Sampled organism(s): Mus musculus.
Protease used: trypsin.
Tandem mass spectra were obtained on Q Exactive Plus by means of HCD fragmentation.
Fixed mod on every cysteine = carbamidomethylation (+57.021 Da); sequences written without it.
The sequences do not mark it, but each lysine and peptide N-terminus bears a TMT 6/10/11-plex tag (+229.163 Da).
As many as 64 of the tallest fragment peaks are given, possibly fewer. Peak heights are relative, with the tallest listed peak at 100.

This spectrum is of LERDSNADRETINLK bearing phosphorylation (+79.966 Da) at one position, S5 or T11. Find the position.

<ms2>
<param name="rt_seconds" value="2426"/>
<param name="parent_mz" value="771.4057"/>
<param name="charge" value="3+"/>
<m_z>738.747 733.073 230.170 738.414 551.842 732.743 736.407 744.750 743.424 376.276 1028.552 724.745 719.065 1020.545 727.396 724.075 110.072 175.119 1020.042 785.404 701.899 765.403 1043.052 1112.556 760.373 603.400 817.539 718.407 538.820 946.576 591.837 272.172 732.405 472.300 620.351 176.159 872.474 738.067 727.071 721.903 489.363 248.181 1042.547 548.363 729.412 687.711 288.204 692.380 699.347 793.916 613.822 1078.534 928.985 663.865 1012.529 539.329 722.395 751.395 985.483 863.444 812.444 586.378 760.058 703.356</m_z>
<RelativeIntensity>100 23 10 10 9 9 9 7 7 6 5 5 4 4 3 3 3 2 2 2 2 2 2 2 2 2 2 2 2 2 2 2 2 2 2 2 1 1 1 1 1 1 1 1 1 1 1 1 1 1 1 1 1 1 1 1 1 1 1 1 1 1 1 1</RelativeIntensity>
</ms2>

Site: S5. Peptide: LERDS[+79.9663]NADRETINLK. A modification at S5 accounts for y7++ at 551.842, y10++ at 701.899 and y5+ at 817.539, whereas one at T11 does not.

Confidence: firm
Matched peaks: prec-H3PO4+++ = 738.747; tag ion = 230.170; y7++ = 551.842; y11-H3PO4++ = 736.407; b4+ = 743.424; y1+ = 376.276; y11++ = 785.404; y10++ = 701.899; prec-H2O+++ = 765.403; b8-H3PO4+ = 1112.556; y3+ = 603.400; y5+ = 817.539; y6+ = 946.576; b2+ = 472.300; y2+ = 489.363; b10-H3PO4++ = 699.347; y12-H3PO4++ = 793.916; y14++ = 985.483; b13-H3PO4++ = 863.444; b5-H3PO4+ = 812.444; y3-NH3+ = 586.378